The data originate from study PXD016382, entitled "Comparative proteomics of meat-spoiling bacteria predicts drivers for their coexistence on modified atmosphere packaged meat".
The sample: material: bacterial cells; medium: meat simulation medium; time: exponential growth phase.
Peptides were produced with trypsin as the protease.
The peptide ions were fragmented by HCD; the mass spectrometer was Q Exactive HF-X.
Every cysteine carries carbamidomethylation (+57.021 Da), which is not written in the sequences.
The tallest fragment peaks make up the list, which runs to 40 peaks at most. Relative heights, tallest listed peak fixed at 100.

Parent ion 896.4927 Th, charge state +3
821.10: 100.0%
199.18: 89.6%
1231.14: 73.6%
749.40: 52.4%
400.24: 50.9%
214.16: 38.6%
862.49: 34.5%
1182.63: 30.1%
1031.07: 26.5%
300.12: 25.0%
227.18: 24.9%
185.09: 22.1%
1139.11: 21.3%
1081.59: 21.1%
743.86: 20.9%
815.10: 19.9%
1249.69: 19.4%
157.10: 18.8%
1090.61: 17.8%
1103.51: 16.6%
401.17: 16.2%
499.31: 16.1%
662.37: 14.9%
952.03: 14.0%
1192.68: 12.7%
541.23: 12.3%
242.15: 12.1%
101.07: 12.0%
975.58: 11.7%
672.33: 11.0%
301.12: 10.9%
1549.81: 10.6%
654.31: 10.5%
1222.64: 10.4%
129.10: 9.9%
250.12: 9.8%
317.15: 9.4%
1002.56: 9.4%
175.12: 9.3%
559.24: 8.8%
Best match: LIPSDTGTITLNNEKDIISYVPQR
Confidence: very strong
PTMs: none
Molecular formula: C118H195N31O40
Precursor mass error: +14.3 ppm
Share of listed intensity explained: 76%
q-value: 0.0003
Residues the ladder does not order: I9-K15, P22-Q23
Interpreted peaks:
821.10	y(22)^3
199.18	a(2)
1231.14	y(22)^2
749.40	y(6)
400.24	y(3)
862.49	y(7)
1182.63	y(21)^2
1031.07	y(18)^2
300.12	internal-PSD
227.18	b(2)
185.09	internal-PS
1139.11	y(20)^2
1081.59	y(19)^2
157.10	internal-PS-CO
1090.61	y(9)
401.17	internal-PSDT
499.31	y(4)
662.37	y(5)
952.03	y(16)^2
101.07	Q immonium
975.58	y(8)
1222.64	y(22)-NH3^2
1002.56	y(17)^2
175.12	y(1)
559.24	internal-PSDTGT